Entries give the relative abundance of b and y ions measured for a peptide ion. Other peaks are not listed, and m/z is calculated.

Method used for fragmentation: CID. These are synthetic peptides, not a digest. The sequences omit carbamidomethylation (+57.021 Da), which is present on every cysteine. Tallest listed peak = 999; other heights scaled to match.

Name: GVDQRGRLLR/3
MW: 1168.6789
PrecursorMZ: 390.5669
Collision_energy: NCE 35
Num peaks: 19
157.097 208 b2
175.119 473 y1
201.147 62 y3 2+
272.124 92 b3
278.646 29 b5 2+
279.198 53 y4 2+
288.203 97 y2
307.708 319 y5 2+
385.759 36 y6 2+
400.183 91 b4
401.287 178 y3
441.749 486 b8 2+
449.788 380 y7 2+
507.302 999 y8 2+
556.284 87 b5
557.388 55 y4
613.305 18 b6
614.410 46 y5
769.406 1 b7

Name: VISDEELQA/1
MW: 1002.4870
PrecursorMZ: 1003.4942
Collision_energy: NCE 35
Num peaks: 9
415.219 6 b4
460.240 20 y4
544.261 31 b5
673.304 357 b6
704.310 17 y6
786.388 555 b7
791.342 37 y7
904.426 22 y8
914.447 999 b8

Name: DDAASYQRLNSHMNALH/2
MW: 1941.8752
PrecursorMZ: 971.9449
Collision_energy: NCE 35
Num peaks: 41
302.098 4 b3
340.198 14 y3
373.135 4 b4
454.199 41 b8 2+
454.241 41 y4
460.167 4 b5
462.211 1 y8 2+
585.281 51 y5
611.278 3 b11 2+
623.231 7 b6
660.833 2 y11 2+
679.808 36 b12 2+
722.340 98 y6
742.365 16 y12 2+
745.328 69 b13 2+
751.289 11 b7
785.881 47 y13 2+
802.350 299 b14 2+
809.372 62 y7
821.399 29 y14 2+
837.868 871 b15 2+
856.918 543 y15 2+
894.410 999 b16 2+
907.390 63 b8
914.431 279 y16 2+
923.415 55 y8
1020.474 64 b9
1036.499 34 y9
1134.517 117 b10
1192.600 35 y10
1221.549 66 b11
1320.659 18 y11
1358.608 101 b12
1483.722 6 y12
1489.649 76 b13
1570.754 9 y13
1603.692 34 b14
1641.791 2 y14
1674.729 55 b15
1712.828 1 y15
1787.813 112 b16

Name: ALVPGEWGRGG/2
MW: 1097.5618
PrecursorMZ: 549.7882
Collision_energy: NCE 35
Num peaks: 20
185.128 72 b2
284.197 153 b3
289.162 2 y3
346.183 16 y4
381.250 5 b4
408.193 999 y8 2+
438.271 3 b5
457.728 231 y9 2+
483.761 21 b9 2+
512.272 5 b10 2+
514.270 3 y10 2+
532.263 27 y5
567.314 13 b6
661.305 7 y6
718.327 12 y7
753.393 13 b7
810.414 3 b8
815.379 673 y8
914.448 25 y9
966.516 2 b9